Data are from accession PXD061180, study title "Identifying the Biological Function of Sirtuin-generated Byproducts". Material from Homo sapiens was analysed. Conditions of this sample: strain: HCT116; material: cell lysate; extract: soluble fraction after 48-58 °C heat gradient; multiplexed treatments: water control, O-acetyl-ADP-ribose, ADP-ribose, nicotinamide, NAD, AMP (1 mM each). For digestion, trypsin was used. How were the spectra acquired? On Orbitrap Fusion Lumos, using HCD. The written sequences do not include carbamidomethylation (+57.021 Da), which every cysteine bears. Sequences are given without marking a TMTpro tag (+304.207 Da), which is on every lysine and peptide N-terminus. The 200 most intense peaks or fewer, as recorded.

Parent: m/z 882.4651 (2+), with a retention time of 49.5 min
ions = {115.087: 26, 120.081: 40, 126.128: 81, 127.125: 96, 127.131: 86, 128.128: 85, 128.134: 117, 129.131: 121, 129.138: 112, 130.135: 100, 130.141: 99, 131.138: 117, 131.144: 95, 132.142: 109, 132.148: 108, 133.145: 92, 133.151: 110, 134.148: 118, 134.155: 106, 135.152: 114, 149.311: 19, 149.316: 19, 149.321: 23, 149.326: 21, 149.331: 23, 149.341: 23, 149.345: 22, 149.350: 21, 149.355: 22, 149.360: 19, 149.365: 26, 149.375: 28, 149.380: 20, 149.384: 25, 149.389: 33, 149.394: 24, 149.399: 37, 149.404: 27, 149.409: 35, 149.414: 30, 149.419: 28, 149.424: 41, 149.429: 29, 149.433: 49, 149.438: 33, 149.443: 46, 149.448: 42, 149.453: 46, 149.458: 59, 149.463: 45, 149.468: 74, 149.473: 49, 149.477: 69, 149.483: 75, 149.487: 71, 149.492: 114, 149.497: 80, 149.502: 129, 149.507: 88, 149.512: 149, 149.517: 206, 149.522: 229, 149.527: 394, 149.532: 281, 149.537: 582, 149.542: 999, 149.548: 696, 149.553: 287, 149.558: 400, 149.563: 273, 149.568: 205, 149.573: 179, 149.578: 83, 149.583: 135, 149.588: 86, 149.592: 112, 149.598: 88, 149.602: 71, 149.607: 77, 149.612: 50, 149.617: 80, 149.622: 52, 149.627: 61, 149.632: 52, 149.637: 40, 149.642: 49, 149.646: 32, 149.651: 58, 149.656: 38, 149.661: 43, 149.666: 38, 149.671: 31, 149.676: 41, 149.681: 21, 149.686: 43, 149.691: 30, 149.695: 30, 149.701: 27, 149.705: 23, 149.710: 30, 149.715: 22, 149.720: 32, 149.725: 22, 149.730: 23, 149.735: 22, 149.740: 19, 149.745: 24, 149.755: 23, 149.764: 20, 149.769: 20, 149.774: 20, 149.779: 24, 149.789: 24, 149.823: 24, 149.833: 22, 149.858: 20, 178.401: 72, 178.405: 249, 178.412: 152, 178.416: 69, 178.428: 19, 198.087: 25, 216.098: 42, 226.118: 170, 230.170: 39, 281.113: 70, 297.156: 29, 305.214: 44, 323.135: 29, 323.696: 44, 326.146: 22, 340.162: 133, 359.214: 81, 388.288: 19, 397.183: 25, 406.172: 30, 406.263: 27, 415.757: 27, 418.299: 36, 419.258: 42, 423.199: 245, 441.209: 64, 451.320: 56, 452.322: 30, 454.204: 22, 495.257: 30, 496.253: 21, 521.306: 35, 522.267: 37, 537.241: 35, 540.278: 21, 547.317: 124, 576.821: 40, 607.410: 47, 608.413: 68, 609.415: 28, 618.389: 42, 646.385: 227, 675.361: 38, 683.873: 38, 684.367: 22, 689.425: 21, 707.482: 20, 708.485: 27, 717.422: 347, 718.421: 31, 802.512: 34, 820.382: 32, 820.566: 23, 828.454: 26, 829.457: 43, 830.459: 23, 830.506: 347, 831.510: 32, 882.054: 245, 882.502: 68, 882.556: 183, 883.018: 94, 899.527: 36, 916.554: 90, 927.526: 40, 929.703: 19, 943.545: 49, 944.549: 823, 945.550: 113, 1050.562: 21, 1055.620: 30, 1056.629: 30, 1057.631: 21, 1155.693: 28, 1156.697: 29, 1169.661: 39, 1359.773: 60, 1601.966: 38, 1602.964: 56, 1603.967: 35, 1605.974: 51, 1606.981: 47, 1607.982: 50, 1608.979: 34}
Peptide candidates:
* NQVALNPQNTVFD - 99%
Calculated monoisotopic mass: 1762.9175 Da
Protein: Heat shock 70 kDa protein 1A (HSPA1A, P0DMV8)
Location: 57-69
Observed mass: 1762.916 Da
Peptide ends: one end was not made by the enzyme
Marked peaks: 120.081 (imm. F), 126.128 (reporter), 127.125 (reporter), 127.131 (reporter), 128.128 (reporter), 128.134 (reporter), 129.131 (reporter), 129.138 (reporter), 130.135 (reporter), 130.141 (reporter), 131.138 (reporter), 131.144 (reporter), 132.142 (reporter), 132.148 (reporter), 133.145 (reporter), 133.151 (reporter), 134.148 (reporter), 134.155 (reporter), 135.152 (reporter), 281.113 (y2), 305.214 (cleaved tag), 419.258 (b1), 547.317 (b2), 618.389 (a3), 646.385 (b3), 689.425 (a4), 717.422 (b4), 718.421 (b4 isotope), 802.512 (a5), 820.382 (y7), 830.506 (b5), 831.510 (b5 isotope), 916.554 (a6), 927.526 (b6-NH3), 944.549 (b6), 945.550 (b6 isotope), 1169.661 (b8)